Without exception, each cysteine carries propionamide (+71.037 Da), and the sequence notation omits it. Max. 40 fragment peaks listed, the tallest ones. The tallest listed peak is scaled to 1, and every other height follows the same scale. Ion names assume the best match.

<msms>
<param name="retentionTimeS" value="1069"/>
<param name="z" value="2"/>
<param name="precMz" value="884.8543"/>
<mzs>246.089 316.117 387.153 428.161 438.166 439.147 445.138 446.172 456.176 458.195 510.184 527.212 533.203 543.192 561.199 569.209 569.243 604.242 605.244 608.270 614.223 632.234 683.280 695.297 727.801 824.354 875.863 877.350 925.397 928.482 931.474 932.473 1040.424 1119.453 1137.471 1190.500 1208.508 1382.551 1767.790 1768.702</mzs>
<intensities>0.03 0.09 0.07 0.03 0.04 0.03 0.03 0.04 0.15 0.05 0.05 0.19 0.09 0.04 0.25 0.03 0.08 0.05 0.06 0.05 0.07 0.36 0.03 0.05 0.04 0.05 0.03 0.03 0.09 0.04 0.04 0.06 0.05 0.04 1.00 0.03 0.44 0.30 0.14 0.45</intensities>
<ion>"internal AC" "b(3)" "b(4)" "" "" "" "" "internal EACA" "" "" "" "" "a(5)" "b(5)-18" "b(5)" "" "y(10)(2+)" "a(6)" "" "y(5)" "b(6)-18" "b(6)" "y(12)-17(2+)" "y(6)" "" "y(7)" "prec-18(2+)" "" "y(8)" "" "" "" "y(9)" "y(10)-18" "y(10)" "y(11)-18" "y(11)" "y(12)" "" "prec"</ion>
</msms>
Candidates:
  ADEACAPDTESNM[+15.9949]AEK - 0.99
Chemical formula: C68H109N19O32S2; Monoisotopic mass: 1767.6927 Da; Intensity explained: 79%; Bonds covered: 9 of 15; Organism: Homo sapiens; Observed mass: 1767.694 Da; Residues the ladder does not order: A1-E3, N12-K16

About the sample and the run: The specimen is from Homo sapiens. Sample details: material: cerebral cortex; clinical group: chronic traumatic encephalopathy; extract: sarkosyl-insoluble fraction. The protease used was trypsin. The experiment used timsTOF Pro as its mass spectrometer.